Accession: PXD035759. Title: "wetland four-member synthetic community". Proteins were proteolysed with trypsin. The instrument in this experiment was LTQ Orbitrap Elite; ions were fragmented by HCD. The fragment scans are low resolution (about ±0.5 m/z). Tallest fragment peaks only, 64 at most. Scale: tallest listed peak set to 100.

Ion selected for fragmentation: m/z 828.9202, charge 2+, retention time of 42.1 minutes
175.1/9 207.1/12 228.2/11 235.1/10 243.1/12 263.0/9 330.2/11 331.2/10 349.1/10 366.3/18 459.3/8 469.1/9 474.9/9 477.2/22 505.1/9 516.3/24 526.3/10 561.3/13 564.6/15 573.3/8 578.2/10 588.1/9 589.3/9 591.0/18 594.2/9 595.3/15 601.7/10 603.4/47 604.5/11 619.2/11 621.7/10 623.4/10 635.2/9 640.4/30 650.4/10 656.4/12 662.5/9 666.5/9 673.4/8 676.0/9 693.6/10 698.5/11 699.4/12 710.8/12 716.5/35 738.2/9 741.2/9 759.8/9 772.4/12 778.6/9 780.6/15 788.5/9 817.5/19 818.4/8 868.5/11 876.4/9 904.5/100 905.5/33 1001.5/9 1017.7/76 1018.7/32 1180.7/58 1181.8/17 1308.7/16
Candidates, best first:
1. FSNQYLSTLSGGNLR - 99%
Mods: none
Elemental formula: C72H113N21O24
Mass error: -0.5 ppm
Share of listed intensity explained: 59%
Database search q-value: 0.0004
Protein: ABC transporter related (Ccel_0966, B8I968)
Protein positions: 122-136
Taxon: Ruminiclostridium cellulolyticum
Annotation:
904.5  y9
1017.7  y10
1180.7  y11
603.4  y6
716.5  y7
905.5  y9 M+1
1018.7  y10 M+1
640.4  b5
516.3  y5
477.2  b4
817.5  y8
591.0  y11 2+
1181.8  y11 M+1
1308.7  y12
207.1  a2
699.4  y7-NH3
604.5  y6 M+1
349.1  b3
235.1  b2
623.4  b5-NH3
175.1  y1
459.3  y4 or b4-H2O
818.4  y8 M+1